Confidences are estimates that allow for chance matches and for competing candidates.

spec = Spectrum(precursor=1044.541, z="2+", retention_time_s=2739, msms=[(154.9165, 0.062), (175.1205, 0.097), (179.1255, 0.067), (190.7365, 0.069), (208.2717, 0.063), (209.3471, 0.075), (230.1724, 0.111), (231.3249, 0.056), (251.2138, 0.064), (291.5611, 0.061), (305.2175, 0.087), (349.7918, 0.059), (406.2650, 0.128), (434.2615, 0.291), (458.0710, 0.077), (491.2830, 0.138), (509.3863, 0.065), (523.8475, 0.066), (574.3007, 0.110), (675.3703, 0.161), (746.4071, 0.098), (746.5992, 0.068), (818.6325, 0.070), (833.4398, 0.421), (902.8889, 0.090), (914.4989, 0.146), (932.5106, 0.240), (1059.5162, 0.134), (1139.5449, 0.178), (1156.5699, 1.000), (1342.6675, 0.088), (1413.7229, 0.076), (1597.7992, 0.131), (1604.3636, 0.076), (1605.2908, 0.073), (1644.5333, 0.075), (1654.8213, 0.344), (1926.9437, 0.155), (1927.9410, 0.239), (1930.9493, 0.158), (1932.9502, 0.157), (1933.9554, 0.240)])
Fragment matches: y1 at 175.12 | tag ion at 305.22 | a1 at 406.27 | b1 at 434.26 | b2 at 491.28 | y6 at 574.30 | b4 at 675.37 | b5 at 746.41 | b6 at 833.44 | b7-H2O at 914.50 | b7 at 932.51 | y11 at 1059.52 | y12-NH3 at 1139.54 | y12 at 1156.57 | y14 at 1342.67 | y15 at 1413.72 | y17 at 1597.80 | y18 at 1654.82
Ranking:
- (tmtpro)-EGPSASVPPTASEGSSAPR (99%)
Formula: C81[13C]7H143N23[15N]2O33 | Explained intensity: 63% | Bond coverage: 9 of 18 | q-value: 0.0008 | Source protein: Melanoma-associated antigen E1 (Magee1, Q6PCZ4) | Observed mass: 2087.067 Da

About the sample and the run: The sample was prepared from Mus musculus. The digest was prepared with trypsin. Instrument = Orbitrap Exploris 480; fragmentation = HCD.